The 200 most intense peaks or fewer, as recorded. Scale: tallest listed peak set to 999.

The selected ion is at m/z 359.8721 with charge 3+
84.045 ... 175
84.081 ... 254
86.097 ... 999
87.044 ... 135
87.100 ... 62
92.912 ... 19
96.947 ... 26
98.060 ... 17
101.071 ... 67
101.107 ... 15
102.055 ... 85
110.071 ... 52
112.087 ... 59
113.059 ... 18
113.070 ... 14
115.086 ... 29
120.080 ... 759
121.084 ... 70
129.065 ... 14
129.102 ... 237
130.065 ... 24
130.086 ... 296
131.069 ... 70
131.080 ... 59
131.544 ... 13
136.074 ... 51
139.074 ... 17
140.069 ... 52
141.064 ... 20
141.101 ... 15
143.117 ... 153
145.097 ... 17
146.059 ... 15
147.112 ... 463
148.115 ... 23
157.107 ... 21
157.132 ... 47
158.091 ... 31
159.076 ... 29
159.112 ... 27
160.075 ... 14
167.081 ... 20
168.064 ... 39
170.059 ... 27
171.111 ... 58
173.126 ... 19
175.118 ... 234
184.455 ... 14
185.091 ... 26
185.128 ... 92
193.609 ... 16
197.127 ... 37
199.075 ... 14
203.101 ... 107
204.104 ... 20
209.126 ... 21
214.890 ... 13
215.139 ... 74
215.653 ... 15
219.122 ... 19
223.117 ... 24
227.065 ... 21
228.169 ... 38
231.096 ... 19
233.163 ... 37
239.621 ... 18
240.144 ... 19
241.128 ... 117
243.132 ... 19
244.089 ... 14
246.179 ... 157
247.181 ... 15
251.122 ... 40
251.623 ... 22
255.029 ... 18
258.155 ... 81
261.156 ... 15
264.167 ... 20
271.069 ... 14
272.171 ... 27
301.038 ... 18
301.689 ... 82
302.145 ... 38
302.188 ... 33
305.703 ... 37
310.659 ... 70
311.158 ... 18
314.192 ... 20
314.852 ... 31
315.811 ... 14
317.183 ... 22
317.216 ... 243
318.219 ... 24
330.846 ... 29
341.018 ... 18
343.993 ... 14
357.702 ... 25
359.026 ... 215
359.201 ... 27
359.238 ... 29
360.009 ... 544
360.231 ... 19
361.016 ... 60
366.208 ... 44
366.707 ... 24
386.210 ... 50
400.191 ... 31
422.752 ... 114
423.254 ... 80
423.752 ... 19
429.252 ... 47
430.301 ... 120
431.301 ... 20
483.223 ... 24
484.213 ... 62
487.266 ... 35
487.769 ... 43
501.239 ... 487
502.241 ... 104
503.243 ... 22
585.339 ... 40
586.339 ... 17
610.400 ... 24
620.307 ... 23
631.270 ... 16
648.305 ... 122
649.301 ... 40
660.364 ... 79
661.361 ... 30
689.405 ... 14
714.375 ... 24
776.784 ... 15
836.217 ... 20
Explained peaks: 147.11 y1 +K, 246.18 y2 +V, 317.22 y3 +A, 159.11 y3++, 430.30 y4 +L, 215.65 y4++, 258.16 b2 +TR, 386.21 b3 +Q, 193.61 b3++, 501.24 b4 +D, 251.12 b4++, 648.31 b5 +F, 129.10 y1-H2O, 130.09 y1-NH3, 228.17 y2-H2O, 240.14 b2-H2O, 241.13 b2-NH3, 483.22 b4-H2O, 484.21 b4-NH3, 620.31 a5, 143.12 internal AV-CO, 157.13 internal LA-CO, 171.11 internal AV, 185.13 internal LA, 233.16 internal FL-CO, 244.09 internal QD, 261.16 internal FL, 400.19 internal RQD, 84.05 immonium Q-NH3, 84.08 immonium K-NH3, 86.10 immonium L/I, 101.07 immonium Q, 101.11 immonium K, 112.09 immonium R-NH3, 120.08 immonium F, 87.10 immonium L/I isotope, 121.08 immonium F isotope, 148.12 y1 isotope, 247.18 y2 isotope, 251.62 b4++ isotope, 318.22 y3 isotope, 431.30 y4 isotope, 502.24 b4 isotope, 503.24 b4 2nd isotope
Top hit: TRQDFLAVK (0.99)
Modified residues: none | Formula: C48H80N14O14 | Theoretical neutral mass: 1076.5978 Da | Mass error: -3.1 ppm | Intensity explained: 60% | From protein: RNA polymerase sigma factor SigA (rpoD, A0A0K2G9K6) | Taxon: Nitrospira moscoviensis | Measured neutral mass: 1076.594 Da

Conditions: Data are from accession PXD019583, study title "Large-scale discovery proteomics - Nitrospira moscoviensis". The analysed material came from Nitrospira moscoviensis. The sample: run type: fraction series; strain: M-1; genome: NZ_CP011801.1; material: cells; medium: NOB mineral salts medium with nitrite; setting: membrane bioreactor, steady state; extract: soluble protein fraction, high pH reversed-phase fractionated; fraction: high pH fraction 3. The proteins had been digested by trypsin. Data acquired on Q Exactive.